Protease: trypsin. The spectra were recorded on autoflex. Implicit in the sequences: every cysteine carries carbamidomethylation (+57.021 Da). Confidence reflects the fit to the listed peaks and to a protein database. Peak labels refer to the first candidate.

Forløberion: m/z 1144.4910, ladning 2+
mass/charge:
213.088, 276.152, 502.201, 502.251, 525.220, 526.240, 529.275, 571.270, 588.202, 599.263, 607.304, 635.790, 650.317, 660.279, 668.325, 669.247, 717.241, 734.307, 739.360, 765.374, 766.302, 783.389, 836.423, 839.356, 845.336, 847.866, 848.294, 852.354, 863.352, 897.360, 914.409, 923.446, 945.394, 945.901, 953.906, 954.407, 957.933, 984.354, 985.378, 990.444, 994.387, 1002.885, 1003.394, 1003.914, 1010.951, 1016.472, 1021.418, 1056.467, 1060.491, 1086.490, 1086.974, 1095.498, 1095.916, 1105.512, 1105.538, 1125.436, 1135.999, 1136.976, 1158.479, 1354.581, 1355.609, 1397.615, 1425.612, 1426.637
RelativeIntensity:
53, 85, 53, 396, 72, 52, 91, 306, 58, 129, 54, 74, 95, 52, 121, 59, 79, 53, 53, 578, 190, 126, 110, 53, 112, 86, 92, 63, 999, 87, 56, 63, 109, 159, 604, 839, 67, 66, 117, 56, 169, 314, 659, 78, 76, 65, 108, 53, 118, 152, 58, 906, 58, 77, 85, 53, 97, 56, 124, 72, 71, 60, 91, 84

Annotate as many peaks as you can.
m/z 213.088: int(PD)
m/z 276.152: y2
m/z 502.251: y4
m/z 571.270: y5-H3PO4
m/z 588.202: int(PPS[Phospho]PE)
m/z 607.304: b6-H2O
m/z 668.325: y6-H3PO4
m/z 669.247: y5
m/z 739.360: b7
m/z 765.374: y7-H3PO4
m/z 766.302: y6
m/z 836.423: y8-H3PO4
m/z 845.336: y7-H2O
m/z 847.866: y15-H3PO4++
m/z 863.352: y7
m/z 923.446: y9-H3PO4
m/z 953.906: y17-H3PO4++
m/z 954.407: y17-H3PO4++ M+1
m/z 957.933: b18-H3PO4++
m/z 994.387: y17-NH3++
m/z 1002.885: y17++
m/z 1003.394: y9-H2O
m/z 1021.418: y9
m/z 1060.491: y10-H3PO4
m/z 1095.498: p-H3PO4++
m/z 1158.479: y10
m/z 1354.581: b12
m/z 1425.612: b13

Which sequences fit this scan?
LGIPDENFEDHSAPPS[Phospho]PEEK
Posterior probability: 0.99

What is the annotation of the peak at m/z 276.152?
The peak at m/z 276.152 comes from y2, that is, the last 2 residues (EK), charge 1+.

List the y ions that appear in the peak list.
y2, y4, y5, y6, y7, y9, y10 and y17.

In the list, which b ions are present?
b7, b12 and b13.